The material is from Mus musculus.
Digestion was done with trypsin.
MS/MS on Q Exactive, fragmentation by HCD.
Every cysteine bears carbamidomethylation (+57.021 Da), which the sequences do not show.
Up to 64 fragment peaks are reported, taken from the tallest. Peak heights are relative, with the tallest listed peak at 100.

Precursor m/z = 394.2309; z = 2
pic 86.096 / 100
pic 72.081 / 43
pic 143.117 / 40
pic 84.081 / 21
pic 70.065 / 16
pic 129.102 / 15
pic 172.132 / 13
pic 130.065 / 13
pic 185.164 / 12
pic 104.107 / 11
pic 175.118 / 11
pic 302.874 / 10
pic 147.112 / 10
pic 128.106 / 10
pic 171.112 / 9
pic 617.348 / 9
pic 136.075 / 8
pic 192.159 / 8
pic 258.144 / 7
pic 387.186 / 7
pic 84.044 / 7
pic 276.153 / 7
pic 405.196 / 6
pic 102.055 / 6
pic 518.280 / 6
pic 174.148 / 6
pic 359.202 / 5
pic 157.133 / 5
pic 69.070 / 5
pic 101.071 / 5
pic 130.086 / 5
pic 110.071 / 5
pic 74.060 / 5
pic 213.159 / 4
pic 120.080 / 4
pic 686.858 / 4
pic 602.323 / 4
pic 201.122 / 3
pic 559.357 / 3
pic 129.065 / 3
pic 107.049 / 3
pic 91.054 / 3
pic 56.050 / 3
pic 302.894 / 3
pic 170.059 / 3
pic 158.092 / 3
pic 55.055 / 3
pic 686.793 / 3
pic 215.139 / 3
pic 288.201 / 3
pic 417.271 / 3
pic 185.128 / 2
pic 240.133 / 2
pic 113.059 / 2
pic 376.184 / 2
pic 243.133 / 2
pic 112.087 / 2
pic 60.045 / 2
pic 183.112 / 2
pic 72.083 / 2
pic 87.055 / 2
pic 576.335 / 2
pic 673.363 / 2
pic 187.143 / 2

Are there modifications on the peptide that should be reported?
No reportable modification.

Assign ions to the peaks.
147.11 -> y1; 276.15 -> y2; 405.20 -> y3; 518.28 -> y4; 617.35 -> y5; 171.11 -> b2; 129.10 -> y1-18; 130.09 -> y1-17; 258.14 -> y2-18; 387.19 -> y3-18; 143.12 -> a2; 185.16 -> LV-28 internal; 213.16 -> LV internal; 215.14 -> IE-28 internal; 243.13 -> IE internal; 72.08 -> immonium V; 84.04 -> immonium E-18; 84.08 -> immonium K-17; 86.10 -> immonium L/I; 102.06 -> immonium E

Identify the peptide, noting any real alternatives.
GLVIEEK (95%)

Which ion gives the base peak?
m/z 86.096 is due to immonium L/I, that is, the immonium ion of leucine or isoleucine.